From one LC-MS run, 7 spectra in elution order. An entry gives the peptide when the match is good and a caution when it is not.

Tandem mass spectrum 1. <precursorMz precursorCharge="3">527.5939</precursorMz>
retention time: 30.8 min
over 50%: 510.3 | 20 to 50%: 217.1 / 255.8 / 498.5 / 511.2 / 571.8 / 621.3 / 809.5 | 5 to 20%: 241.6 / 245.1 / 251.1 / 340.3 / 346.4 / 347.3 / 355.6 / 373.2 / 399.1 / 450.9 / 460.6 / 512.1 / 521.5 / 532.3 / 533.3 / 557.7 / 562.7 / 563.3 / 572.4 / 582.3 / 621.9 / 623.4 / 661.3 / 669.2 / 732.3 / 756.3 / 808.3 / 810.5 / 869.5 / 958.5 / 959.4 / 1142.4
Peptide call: RSEHISSDTEVHLA
P(correct): 99%
Competing matches: none
Precursor mass error: +0.5 ppm
Matched intensity: 51%
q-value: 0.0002
Neutral mass: 1579.760 Da
Peak annotations: 340.3: y(3) | 958.5: y(9) | 373.2: b(3) | 510.3: b(4) | 255.8: b(4)++ | 623.4: b(5) | 355.6: b(6)++ | 399.1: b(7)++ | 1142.4: b(10) | 571.8: b(10)++ | 621.3: b(11)++ | 460.6: b(12)+++ | 669.2: y(12)++ or y(6) | 511.2: b(4) 13C

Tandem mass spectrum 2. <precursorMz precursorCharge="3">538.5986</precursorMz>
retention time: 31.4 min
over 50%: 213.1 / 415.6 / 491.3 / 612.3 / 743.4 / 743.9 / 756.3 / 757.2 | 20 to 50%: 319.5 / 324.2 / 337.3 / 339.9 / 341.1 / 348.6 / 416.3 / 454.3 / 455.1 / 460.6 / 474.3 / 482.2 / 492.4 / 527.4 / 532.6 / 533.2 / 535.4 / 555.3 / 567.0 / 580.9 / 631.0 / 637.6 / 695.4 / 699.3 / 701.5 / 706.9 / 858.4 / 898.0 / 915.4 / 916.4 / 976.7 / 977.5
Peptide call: KGPAHFGYGSGTLQGH
P(correct): 99%
Competing matches: none
Precursor mass error: -0.4 ppm
Matched intensity: 61%
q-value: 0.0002
Neutral mass: 1612.774 Da
Peak annotations: 213.1: y(2) | 341.1: y(3) | 454.3: y(4) | 555.3: y(5) | 612.3: y(6) | 699.3: y(7) | 756.3: y(8) | 460.6: y(9)++ | 631.0: y(12)++ | 743.4: y(15)++ | 491.3: b(5) | 695.4: b(7) | 858.4: b(8) | 915.4: b(9) | 580.9: b(12)++ | 637.6: b(13)++ | 701.5: b(14)++ | 324.2: y(3)-NH3 | 337.3: b(4)-NH3 | 474.3: b(5)-NH3 | 532.6: prec-H2O+++ | 916.4: b(9) 13C

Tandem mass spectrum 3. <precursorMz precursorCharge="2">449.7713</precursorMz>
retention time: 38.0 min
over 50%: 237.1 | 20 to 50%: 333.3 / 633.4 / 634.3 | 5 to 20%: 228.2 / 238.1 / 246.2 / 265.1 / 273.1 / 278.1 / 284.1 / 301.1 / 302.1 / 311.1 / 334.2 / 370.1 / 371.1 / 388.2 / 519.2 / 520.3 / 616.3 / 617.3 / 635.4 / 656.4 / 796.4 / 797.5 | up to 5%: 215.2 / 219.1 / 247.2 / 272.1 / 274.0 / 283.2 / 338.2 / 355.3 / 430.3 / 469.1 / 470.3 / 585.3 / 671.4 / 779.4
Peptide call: LNLKPGGVT
P(correct): 70%
Competing matches: none of these 30%
Neutral mass: 897.528 Da
Peak annotations: 219.1: y(2) | 333.3: y(4) | 430.3: y(5) | 671.4: y(7) | 228.2: b(2) | 779.4: b(8)

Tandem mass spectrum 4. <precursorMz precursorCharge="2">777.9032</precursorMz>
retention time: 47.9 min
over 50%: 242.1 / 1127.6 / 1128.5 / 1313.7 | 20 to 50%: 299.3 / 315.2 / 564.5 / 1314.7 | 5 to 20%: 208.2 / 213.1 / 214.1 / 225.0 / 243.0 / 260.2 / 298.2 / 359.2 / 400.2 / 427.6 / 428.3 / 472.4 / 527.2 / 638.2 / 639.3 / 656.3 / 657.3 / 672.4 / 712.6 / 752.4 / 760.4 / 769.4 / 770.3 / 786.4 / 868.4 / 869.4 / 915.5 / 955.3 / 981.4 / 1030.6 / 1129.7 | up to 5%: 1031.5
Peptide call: IQGEPDENAEIVLK
P(correct): 99%
Competing matches: none
Precursor mass error: -1.2 ppm
Matched intensity: 78%
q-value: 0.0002
Neutral mass: 1553.792 Da
Peak annotations: 260.2: y(2) | 359.2: y(3) | 472.4: y(4) | 672.4: y(6) | 786.4: y(7) | 915.5: y(8) | 1030.6: y(9) | 1127.6: y(10) | 564.5: y(10)++ | 1313.7: y(12) | 242.1: b(2) | 299.3: b(3) | 428.3: b(4) | 769.4: b(7) | 712.6: y(13)-H2O++ | 225.0: b(2)-NH3 | 752.4: b(7)-NH3 | 214.1: a(2) | 400.2: a(4) | 770.3: b(7) 13C | 1031.5: y(9) 13C | 1128.5: y(10) 13C | 1314.7: y(12) 13C

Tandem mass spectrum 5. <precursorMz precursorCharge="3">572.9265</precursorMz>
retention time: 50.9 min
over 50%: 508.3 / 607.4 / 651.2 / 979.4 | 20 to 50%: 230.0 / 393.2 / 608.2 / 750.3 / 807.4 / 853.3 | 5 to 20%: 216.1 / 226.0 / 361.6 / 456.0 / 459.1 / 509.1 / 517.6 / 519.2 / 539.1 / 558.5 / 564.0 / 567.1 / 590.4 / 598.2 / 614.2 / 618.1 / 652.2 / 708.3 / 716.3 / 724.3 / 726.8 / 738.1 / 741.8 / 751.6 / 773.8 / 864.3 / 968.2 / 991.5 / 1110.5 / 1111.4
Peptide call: TYRDDVGGN[+0.9840]MVDAFR
P(correct): 99%
Competing matches: none
Precursor mass error: +0.2 ppm
Matched intensity: 67%
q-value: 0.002
Protein match: AP-2 complex subunit mu (AP2M, O23140)
Protein positions: 22-36
Neutral mass: 1715.758 Da
Peak annotations: 393.2: y(3) | 508.3: y(4) | 607.4: y(5) | 738.1: y(6) | 853.3: y(7) | 456.0: y(8)++ | 726.8: y(13)++ | 651.2: b(5) | 750.3: b(6) | 807.4: b(7) | 864.3: b(8) | 979.4: b(9) | 1110.5: b(10) | 590.4: y(5)-NH3 | 519.2: b(4)-NH3 | 567.1: prec-H2O+++ | 509.1: y(4) 13C | 608.2: y(5) 13C | 652.2: b(5) 13C

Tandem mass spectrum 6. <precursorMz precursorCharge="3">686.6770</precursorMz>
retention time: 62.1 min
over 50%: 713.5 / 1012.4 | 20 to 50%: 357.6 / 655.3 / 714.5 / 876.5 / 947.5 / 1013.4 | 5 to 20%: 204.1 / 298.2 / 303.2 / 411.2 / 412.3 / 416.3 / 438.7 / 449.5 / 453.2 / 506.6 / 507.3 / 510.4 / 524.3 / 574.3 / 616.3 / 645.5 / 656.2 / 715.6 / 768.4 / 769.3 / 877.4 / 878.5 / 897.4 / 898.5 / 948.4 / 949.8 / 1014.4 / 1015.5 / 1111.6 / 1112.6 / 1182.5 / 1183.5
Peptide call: SVHEAMLEDVAYPAEIVGK
P(correct): 99%
Competing matches: none
Precursor mass error: -2.3 ppm
Matched intensity: 73%
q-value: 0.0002
Protein match: Small ribosomal subunit protein eS7y (RPS7B, Q9M885)
Protein positions: 121-139
Neutral mass: 2057.009 Da
Peak annotations: 204.1: y(2) | 303.2: y(3) | 416.3: y(4) | 616.3: y(6) | 713.5: y(7) | 357.6: y(7)++ | 876.5: y(8) | 438.7: y(8)++ | 947.5: y(9) | 453.2: b(4) | 655.3: b(6) | 768.4: b(7) | 897.4: b(8) | 449.5: b(8)++ | 1012.4: b(9) | 506.6: b(9)++ | 1111.6: b(10) | 1182.5: b(11) | 656.2: b(6) 13C | 714.5: y(7) 13C | 877.4: y(8) 13C | 948.4: y(9) 13C | 1013.4: b(9) 13C | 1112.6: b(10) 13C

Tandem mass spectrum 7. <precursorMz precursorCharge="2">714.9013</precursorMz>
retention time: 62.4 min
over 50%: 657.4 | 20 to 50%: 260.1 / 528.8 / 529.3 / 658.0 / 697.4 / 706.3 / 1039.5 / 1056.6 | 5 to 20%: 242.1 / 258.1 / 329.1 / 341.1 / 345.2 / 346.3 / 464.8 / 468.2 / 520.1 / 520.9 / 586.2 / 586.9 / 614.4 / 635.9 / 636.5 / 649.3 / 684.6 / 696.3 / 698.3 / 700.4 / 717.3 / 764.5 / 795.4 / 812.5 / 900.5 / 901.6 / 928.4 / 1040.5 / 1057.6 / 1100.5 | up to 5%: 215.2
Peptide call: DSGLPFTIIRPGR
P(correct): 90%
Competing matches: none
Precursor mass error: -0.3 ppm
Matched intensity: 59%
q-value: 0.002
Neutral mass: 1427.788 Da
Peak annotations: 329.1: y(3) | 812.5: y(7) | 1056.6: y(9) | 528.8: y(9)++ | 657.4: y(12)++ | 260.1: b(3) | 1100.5: b(10) | 215.2: y(2)-NH3 | 468.2: y(4)-NH3 | 795.4: y(7)-NH3 | 1039.5: y(9)-NH3 | 242.1: b(3)-H2O | 700.4: b(7)-H2O | 345.2: a(4) | 706.3: prec-H2O++ | 1040.5: y(9)-NH3 13C | 1057.6: y(9) 13C

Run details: The specimen is from Arabidopsis thaliana. Immunoprecipitation of tagged DCS proteins, on-bead Lys-C/trypsin digestion, StageTip cleanup; Easy-nLC 1200 with a 35 cm C18 column, 75 min gradient; Orbitrap Eclipse DDA with HCD fragmentation and ion-trap MS2. Recorded for this sample: genotype: DCS6 overexpression (YFP tag); treatment: immunoprecipitation bait DCS6 (YFP tag). Proteolysis: trypsin. Tandem mass spectra were obtained by HCD. Fragment tolerance: 0.5 m/z.